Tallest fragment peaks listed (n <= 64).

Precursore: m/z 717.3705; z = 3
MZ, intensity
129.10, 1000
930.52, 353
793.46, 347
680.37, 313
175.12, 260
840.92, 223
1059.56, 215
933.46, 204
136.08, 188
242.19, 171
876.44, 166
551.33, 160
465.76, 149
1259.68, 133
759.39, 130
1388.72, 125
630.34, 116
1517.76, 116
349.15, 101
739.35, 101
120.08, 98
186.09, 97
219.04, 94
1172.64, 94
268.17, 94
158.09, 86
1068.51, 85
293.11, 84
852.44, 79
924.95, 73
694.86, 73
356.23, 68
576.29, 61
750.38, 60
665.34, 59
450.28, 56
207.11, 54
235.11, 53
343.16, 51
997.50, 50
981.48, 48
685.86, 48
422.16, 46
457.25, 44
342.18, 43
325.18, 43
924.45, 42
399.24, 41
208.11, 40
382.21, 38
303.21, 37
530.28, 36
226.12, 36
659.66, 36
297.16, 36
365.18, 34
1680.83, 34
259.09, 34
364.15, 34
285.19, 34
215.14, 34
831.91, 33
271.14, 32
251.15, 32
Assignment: [+43.0058]-LKNAYEESLEHLETFKR
ID confidence: almost certain
Chemical formula: C95H148N26O31
Matched intensity: 84%
Bonds covered: 16 of 16
Interpreted peaks: F immonium (120.08) | a1+ (129.10) | Y immonium (136.08) | y1-NH3+ (158.09) | y1+ (175.12) | internal-NA (186.09) | internal-AY-CO (207.11) | internal-AY (235.11) | internal-HL (251.15) | internal-EE (259.09) | b2-NH3+ (268.17) | b2+ (285.19) | internal-YE (293.11) | y2+ (303.21) | internal-NAY (349.15) | internal-AYE (364.15) | b3-NH3+ (382.21) | b3+ (399.24) | internal-YEE (422.16) | y3+ (450.28) | y7-NH3++ (457.25) | y7++ (465.76) | y8++ (530.28) | y4+ (551.33) | y10++ (630.34) | y16+++ (665.34) | y5+ (680.37) | y11-H2O++ (685.86) | y11++ (694.86) | y12-H2O++ (750.38) | y12++ (759.39) | y6+ (793.46) | y13-H2O++ (831.91) | y13++ (840.92) | y14++ (876.44) | b15++ (924.45) | y15-NH3++ (924.95) | y7+ (930.52) | y15++ (933.46) | y16++ (997.50) | y8+ (1059.56) | y9+ (1172.64) | y10+ (1259.68) | y11+ (1388.72) | y12+ (1517.76) | y13+ (1680.83)

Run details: The sample derives from Homo sapiens. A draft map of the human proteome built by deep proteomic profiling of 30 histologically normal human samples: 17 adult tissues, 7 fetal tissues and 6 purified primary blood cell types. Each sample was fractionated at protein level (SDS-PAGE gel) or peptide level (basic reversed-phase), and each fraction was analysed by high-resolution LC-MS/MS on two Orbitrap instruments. Experimental condition: clinical group: histologically normal; time: fetal; material: heart; extract: basic reversed-phase peptide fractionation; method: basic reversed-phase fractionation, LTQ Orbitrap Elite; fraction: 04. The digest was prepared with trypsin. For these spectra the fragmentation method was HCD.